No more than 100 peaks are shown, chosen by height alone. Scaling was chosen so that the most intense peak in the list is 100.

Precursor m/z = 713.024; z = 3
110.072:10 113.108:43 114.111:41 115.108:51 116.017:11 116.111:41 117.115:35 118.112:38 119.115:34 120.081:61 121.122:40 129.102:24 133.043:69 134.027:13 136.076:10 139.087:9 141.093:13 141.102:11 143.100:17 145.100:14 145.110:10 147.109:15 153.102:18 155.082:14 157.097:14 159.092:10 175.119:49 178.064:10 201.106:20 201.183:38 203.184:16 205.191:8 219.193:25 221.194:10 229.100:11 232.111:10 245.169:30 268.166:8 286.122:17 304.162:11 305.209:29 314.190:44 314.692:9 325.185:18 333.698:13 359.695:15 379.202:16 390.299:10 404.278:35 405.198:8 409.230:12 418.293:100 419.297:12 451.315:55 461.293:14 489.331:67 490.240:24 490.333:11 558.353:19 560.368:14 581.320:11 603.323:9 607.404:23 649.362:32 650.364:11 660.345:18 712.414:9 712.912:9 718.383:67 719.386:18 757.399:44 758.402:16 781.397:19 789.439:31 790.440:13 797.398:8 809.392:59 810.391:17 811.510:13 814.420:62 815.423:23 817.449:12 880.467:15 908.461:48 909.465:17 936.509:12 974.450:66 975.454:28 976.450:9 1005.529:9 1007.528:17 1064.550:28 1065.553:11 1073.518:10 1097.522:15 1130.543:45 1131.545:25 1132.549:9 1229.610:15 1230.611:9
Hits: {"[iTRAQ8plex]-LAC[Carbamidomethyl]C[Carbamidomethyl]VVGVC[Carbamidomethyl]GPGLWER": "confident"}
Chemical formula: C85[13C]7H149N26[15N]O25S3; Calculated mass: 2136.0585 Da; Source protein: Extracellular superoxide dismutase [Cu-Zn] (SOD3, P08294); Taxon: Homo sapiens; Observed mass: 2136.050 Da; Order not shown by the fragments: none
Peak identities: 113.11 is reporter, 114.11 is reporter, 115.11 is reporter, 116.11 is reporter, 117.12 is reporter, 118.11 is reporter, 119.12 is reporter, 121.12 is reporter, 129.10 is int VG-CO, 133.04 is immonium C(cam), 155.08 is int GP, 157.10 is int VG, 159.09 is immonium W, 175.12 is y1, 268.17 is int PGL, 304.16 is y2, 325.19 is int GPGL, 379.20 is y6++, 390.30 is a1, 418.29 is b1, 419.30 is b1 isotope, 489.33 is b2, 490.24 is y3, 490.33 is b2 isotope, 603.32 is y4, 649.36 is b3, 650.36 is b3 isotope, 660.35 is y5, 757.40 is y6, 758.40 is y6 isotope, 781.40 is a4, 797.40 is y7-NH3, 809.39 is b4, 810.39 is b4 isotope, 814.42 is y7, 815.42 is y7 isotope, 880.47 is a5, 908.46 is b5, 909.47 is b5 isotope, 974.45 is y8, 975.45 is y8 isotope, 976.45 is y8 2nd isotope, 1007.53 is b6, 1064.55 is b7, 1065.55 is b7 isotope, 1073.52 is y9, 1130.54 is y10, 1131.55 is y10 isotope, 1132.55 is y10 2nd isotope, 1229.61 is y11, 1230.61 is y11 isotope

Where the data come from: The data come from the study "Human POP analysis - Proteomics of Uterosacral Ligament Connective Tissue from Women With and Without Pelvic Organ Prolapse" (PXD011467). Organism(s): Homo sapiens. Cleaved with trypsin. Spectrometer: Q Exactive.